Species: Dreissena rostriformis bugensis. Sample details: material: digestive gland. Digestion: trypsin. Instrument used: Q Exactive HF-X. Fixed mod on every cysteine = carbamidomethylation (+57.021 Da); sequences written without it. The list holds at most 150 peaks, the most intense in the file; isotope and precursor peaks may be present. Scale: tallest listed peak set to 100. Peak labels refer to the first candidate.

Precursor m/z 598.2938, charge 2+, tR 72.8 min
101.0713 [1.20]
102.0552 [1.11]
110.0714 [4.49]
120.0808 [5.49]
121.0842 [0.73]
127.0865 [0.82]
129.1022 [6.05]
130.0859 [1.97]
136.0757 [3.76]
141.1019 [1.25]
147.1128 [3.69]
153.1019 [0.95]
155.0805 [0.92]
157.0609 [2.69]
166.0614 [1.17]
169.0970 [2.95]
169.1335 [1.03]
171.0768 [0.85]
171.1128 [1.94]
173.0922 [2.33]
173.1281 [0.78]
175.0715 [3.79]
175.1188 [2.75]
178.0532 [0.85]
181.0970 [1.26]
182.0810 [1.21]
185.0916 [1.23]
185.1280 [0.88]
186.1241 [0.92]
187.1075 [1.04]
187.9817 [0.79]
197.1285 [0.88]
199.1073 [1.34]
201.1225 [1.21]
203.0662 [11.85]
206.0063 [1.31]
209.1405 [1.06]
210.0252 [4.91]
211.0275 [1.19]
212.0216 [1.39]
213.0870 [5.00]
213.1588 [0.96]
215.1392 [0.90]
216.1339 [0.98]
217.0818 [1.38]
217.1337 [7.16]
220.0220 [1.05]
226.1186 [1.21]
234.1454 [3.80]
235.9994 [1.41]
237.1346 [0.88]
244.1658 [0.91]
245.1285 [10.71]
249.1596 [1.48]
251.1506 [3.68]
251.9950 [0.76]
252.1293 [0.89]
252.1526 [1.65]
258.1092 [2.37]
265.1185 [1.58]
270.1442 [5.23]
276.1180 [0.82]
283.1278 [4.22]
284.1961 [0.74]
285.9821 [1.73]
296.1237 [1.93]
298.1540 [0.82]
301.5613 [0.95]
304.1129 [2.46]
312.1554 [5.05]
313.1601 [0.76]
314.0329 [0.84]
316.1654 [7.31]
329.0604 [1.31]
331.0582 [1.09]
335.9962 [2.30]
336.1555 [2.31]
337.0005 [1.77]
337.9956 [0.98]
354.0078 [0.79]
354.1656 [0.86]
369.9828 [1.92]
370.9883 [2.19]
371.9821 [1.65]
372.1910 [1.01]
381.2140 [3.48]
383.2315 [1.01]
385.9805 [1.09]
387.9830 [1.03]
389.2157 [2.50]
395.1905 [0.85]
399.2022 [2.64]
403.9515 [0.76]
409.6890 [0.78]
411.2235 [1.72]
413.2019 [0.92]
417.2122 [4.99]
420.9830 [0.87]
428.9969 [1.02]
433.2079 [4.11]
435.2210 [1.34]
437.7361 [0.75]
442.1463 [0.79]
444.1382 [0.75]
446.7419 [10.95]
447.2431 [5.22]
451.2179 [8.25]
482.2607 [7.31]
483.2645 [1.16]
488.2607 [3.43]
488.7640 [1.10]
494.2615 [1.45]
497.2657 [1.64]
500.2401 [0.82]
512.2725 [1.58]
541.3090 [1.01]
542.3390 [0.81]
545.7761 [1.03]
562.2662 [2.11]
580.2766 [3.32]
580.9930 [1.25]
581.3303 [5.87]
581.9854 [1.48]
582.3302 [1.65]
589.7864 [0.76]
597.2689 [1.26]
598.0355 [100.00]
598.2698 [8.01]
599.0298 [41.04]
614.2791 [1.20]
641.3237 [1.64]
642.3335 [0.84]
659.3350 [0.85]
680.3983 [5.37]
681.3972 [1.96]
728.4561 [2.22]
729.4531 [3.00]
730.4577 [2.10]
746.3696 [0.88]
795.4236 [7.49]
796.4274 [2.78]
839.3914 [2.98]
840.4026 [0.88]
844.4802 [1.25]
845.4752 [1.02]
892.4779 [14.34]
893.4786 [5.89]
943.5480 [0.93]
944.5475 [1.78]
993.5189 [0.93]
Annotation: 147.1128 = y(1); 234.1454 = y(2); 381.2140 = y(3); 482.2607 = y(4); 581.3303 = y(5); 680.3983 = y(6); 795.4236 = y(7); 892.4779 = y(8); 446.7419 = y(8)^2; 993.5189 = y(9); 497.2657 = y(9)^2; 203.0662 = b(2); 304.1129 = b(3); 129.1022 = y(1)-18; 130.0859 = y(1)-17; 216.1339 = y(2)-18; 437.7361 = y(8)-18^2; 488.2607 = y(9)-18^2; 545.7761 = y(10)-18^2; 175.0715 = a(2); 276.1180 = a(3); 589.7864 = prec-17^2; 312.1554 = internal-PDV; 336.1555 = internal-TFS; 411.2235 = internal-PDVV; 413.2019 = internal-TPDV; 435.2210 = internal-VTFS; 512.2725 = internal-PDVVT; 659.3350 = internal-PDVVTF; 120.0808 = imm(F); 121.0842 = imm(F)+i; 313.1601 = internal-PDV+i; 447.2431 = y(8)^2+i; 483.2645 = y(4)+i; 488.7640 = y(9)-18^2+i; 582.3302 = y(5)+i; 681.3972 = y(6)+i; 796.4274 = y(7)+i; 893.4786 = y(8)+i
Peptide call: SDTPDVVTFSK
P(correct): 99%
Lower-ranked matches: -
Mods: none; Chemical formula: C52H82N12O20; Calculated mass: 1194.5768 Da; Precursor mass error: -3.2 ppm; Explained intensity: 28%; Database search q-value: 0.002; Measured neutral mass: 1194.573 Da; Cleavage: one end was not made by the enzyme; Stretches of unproven order: S1-D2